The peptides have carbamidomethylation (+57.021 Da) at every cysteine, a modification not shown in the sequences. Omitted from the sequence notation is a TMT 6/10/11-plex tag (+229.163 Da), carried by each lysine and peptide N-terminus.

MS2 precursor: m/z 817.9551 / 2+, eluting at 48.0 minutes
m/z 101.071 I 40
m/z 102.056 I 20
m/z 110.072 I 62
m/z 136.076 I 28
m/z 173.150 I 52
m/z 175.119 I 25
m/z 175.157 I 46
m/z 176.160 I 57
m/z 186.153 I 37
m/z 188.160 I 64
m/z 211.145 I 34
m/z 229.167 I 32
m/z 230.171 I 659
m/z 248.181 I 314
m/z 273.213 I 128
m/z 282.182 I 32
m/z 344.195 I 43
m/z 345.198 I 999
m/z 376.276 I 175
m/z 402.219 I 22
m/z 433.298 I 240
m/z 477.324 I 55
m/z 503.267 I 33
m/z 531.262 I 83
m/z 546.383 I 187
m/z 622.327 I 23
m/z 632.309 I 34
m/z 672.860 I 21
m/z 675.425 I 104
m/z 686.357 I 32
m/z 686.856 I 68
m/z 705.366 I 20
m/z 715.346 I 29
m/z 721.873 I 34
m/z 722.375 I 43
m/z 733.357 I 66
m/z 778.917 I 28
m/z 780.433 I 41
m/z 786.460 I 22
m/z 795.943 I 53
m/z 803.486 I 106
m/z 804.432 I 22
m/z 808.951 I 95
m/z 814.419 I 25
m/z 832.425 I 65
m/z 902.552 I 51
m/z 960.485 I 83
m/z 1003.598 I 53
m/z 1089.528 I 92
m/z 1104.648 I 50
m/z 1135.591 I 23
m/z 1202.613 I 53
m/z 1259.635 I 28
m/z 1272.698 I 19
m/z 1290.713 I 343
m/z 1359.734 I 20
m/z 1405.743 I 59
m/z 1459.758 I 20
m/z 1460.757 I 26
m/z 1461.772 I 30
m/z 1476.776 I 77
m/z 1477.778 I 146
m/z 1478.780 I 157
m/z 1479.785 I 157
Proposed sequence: N[Deamidated]GETTVQELGK
Conf.: 0.99
Other possibilities: none
Formula: C64[13C]8H121N15[15N]2O25
Calculated mass: 1633.8929 Da
Mass error: +1.7 ppm
Bonds covered: 10 of 10
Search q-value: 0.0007
Protein: Plectin b (plecb, A0A669E617)
Position in protein: 3699-3709
Taxon: Oreochromis niloticus
Fragment annotation:
imm Q	101.071
imm E	102.056
cleaved tag	230.171
b1	345.198
y1	376.276
b2	402.219
y2	433.298
a3	503.267
b3	531.262
y3	546.383
b4	632.309
y4	675.425
a5	705.366
b5-H2O	715.346
b5	733.357
y5-NH3	786.460
y5	803.486
a6	804.432
parent-H2O++	808.951
b6-H2O	814.419
b6	832.425
y6	902.552
b7	960.485
y7	1003.598
b8	1089.528
y8	1104.648
b9	1202.613
b10	1259.635
y10-H2O	1272.698
y10	1290.713

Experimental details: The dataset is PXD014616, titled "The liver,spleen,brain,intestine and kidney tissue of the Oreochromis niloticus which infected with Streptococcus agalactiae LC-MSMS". Origin (species): Oreochromis niloticus niloticus. Conditions of this sample: fraction: 5. The protease here was trypsin. Tandem mass spectra were obtained on Q Exactive by means of HCD fragmentation.